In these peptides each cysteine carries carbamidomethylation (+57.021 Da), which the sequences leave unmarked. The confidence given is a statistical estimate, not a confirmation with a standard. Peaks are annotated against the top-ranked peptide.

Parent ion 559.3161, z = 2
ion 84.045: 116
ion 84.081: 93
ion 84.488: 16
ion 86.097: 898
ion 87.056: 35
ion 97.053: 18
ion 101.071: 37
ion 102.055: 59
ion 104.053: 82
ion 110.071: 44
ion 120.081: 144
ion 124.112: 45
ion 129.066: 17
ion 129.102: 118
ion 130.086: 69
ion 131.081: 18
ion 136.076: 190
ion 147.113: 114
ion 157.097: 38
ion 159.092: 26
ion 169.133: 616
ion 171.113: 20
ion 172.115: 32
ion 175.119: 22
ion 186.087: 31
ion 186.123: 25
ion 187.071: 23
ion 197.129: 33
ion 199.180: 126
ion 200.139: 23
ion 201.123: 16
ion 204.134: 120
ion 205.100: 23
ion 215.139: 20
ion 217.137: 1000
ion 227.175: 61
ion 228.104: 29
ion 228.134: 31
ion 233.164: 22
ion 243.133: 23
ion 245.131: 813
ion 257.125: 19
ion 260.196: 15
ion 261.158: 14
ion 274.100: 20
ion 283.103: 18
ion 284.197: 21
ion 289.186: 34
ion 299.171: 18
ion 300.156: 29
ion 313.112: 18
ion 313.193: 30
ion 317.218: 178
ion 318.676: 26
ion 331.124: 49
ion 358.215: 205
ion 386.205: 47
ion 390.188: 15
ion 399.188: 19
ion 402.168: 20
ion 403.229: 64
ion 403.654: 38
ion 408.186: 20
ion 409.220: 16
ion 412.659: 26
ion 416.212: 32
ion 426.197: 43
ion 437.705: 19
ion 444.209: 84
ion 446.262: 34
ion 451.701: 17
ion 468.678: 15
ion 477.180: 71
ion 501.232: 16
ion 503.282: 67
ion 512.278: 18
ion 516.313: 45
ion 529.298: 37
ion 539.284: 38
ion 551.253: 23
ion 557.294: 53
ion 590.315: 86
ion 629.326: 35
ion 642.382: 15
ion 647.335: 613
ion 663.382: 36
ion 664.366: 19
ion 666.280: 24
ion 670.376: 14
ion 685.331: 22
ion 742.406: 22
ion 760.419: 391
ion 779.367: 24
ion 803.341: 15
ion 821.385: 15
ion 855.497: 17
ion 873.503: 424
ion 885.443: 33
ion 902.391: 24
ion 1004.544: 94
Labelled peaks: y1 = 147.113; y2 = 204.134; y3 = 317.218; y4 = 446.262; y5 = 503.282; y6 = 590.315; y7 = 647.335; y8 = 760.419; y9 = 873.503; y10 = 1004.544; b2 = 245.131; b3 = 358.215; y1-H2O = 129.102; y1-NH3 = 130.086; y2-H2O = 186.123; y7-H2O = 629.326; y8-H2O = 742.406; y9-H2O = 855.497; a2 = 217.137; internal LG = 171.113; internal GE = 187.071; internal LL-CO = 199.180; internal EL-CO = 215.139; internal LL = 227.175; internal EL = 243.133; internal LLG = 284.197; internal GEL = 300.156; internal GSGE = 331.124; immonium E-H2O = 84.045; immonium K-NH3 = 84.081; immonium L/I = 86.097; immonium E = 102.055; immonium M = 104.053
Peptide: IMLLGSGELGK (almost certain)
Molecular formula: C49H88N12O15S
Theoretical neutral mass: 1116.6213 Da
Precursor error: -3.2 ppm
Bond coverage: 10 of 10
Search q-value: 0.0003
From protein: Formate-dependent phosphoribosylglycinamide formyltransferase (purT, D8DVK9)
Organism: Segatella baroniae
Neutral mass: 1116.618 Da
Order not fixed by the main ion series: none

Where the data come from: Species sampled: Segatella baroniae B14. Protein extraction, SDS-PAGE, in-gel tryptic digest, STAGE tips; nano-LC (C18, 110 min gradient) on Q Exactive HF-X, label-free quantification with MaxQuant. Sample conditions: strain: B14; material: cells; medium: M2-B. For digestion, trypsin was used. Fragmentation type: HCD.